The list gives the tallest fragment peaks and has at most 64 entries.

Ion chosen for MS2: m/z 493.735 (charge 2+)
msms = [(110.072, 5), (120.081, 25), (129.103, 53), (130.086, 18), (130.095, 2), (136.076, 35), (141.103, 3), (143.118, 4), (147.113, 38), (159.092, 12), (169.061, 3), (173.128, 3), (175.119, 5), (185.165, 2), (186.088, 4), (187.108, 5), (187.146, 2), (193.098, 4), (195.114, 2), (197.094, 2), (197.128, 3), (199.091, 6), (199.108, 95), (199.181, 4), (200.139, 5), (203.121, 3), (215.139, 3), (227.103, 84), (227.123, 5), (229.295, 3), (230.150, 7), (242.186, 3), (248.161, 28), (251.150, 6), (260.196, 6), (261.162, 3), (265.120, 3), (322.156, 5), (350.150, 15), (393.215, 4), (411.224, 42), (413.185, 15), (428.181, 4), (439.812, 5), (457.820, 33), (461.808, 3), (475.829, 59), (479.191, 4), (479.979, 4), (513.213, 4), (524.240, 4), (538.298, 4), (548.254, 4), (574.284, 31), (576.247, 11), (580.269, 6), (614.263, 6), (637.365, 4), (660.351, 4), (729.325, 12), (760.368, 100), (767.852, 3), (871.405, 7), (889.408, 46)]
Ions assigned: y1 147.11, y2 248.16, y3 411.22, y4 574.28, y5 760.37, y6 889.41, b2 227.10, b3 413.19, b4 576.25, y1-H2O 129.10, y1-NH3 130.09, y2-H2O 230.15, y3-H2O 393.22, y6-H2O 871.41, a2 199.11, a4 548.25, internal YT 265.12, internal WY-CO 322.16, internal WY 350.15, internal YYT 428.18, internal EWY 479.19, internal WYY 513.21, internal WYYT 614.26, immonium Y 136.08, immonium W 159.09
Candidate peptides:
1. PEWYYTK (0.99)
Molecular formula: C49H63N9O13; Theoretical neutral mass: 985.4545 Da; Explained intensity: 72%; Backbone bonds with an ion: 6 of 6; Source protein: Glutathione S-transferase omega-2 (GSTO2, Q9H4Y5); Residues: 60-66; Measured neutral mass: 985.455 Da

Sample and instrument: Source species: Homo sapiens. Cleaved with trypsin. Ion dissociation was performed by HCD.